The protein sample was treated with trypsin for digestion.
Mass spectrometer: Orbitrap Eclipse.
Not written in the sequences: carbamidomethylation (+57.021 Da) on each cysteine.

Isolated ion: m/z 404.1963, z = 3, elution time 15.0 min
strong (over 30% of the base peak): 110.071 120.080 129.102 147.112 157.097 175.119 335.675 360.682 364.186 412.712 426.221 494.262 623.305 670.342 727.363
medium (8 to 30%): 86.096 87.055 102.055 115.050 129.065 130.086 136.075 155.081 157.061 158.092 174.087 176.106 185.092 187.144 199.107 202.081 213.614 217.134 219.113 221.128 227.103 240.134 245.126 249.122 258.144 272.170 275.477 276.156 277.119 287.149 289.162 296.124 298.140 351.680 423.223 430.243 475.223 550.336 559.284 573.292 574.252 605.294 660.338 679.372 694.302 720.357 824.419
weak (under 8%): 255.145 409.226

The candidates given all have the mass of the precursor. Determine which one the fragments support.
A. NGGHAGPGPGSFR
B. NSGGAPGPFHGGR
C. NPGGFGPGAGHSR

B; NSGGAPGPFHGGR. Matches (b and y ions) = 3 for A, 13 for B and 2 for C.

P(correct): 99%
Peak identities:
a1 87.055
immonium H 110.071
immonium F 120.080
y1-NH3 158.092
a2 174.087
y1 175.119
b2 202.081
y4(2+) 213.614
y5(2+) 287.149
y3 289.162
y6(2+) 335.675
y7(2+) 364.186
y8(2+) 412.712
y4 426.221
y5 573.292
y6 670.342
y7 727.363
y8 824.419
Likely also present: SPEAFEK (2+, m/z 404.20): y1 147.112, b2 185.092, y2 276.156, y3 423.223, y4 494.262, y5 623.305, y6 720.357